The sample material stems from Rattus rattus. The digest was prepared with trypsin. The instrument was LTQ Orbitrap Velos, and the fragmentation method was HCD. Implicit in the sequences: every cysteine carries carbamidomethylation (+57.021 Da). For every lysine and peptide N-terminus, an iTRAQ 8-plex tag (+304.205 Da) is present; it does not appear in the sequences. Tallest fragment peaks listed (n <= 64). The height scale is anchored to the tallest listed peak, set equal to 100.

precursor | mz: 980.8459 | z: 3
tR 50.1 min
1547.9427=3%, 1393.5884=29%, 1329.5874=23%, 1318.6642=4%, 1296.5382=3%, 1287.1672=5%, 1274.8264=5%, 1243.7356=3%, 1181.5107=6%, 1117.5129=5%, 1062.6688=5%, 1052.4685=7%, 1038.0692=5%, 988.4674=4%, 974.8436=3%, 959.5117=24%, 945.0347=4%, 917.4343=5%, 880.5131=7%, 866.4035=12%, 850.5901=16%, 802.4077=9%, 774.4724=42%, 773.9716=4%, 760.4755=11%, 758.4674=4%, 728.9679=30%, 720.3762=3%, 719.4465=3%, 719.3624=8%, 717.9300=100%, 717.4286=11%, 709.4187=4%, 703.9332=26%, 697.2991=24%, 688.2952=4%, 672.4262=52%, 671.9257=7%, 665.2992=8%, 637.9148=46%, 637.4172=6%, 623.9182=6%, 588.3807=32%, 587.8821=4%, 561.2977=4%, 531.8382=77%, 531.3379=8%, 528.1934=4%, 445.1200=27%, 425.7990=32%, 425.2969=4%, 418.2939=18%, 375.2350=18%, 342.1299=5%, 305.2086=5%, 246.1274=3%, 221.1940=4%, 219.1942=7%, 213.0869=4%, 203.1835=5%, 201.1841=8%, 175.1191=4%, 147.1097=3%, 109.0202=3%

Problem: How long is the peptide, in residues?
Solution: It contains 21 residues.

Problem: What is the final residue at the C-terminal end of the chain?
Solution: The residue is arginine (R).

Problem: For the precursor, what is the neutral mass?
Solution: 2939.516 Da, i.e. (m/z − 1.00728) × 3.

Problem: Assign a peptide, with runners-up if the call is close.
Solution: LKPDIVCIPDEADM[Oxidation]GTADSLR
Conf.: 0.99

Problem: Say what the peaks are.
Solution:
175.1191,y1
213.0869,PD internal
305.2086,whole tag
342.1299,PDE internal
375.2350,y3
418.2939,b1
425.7990,b2 2+
528.1934,PDEAD internal
531.8382,b4 2+
561.2977,y5
588.3807,b5 2+
637.9148,b6 2+
665.2992,y18 3+
688.2952,y13-H2O 2+
697.2991,y13 2+
709.4187,b7-NH3 2+
717.9300,b7 2+
719.3624,y7
720.3762,y7 iso1
758.4674,KPDI internal
774.4724,b8 2+
802.4077,y8-CH4SO
850.5901,b2
866.4035,y8
880.5131,b10 2+
917.4343,y9-CH4SO
945.0347,b11 2+
959.5117,p-CH4SO 3+
974.8436,p-H2O 3+
988.4674,y10-CH4SO
1038.0692,b13 2+
1052.4685,y10
1062.6688,b4
1117.5129,y11-CH4SO
1181.5107,y11
1274.8264,b6
1296.5382,y12
1318.6642,b19-NH3 2+
1329.5874,y13-CH4SO
1393.5884,y13
1547.9427,b8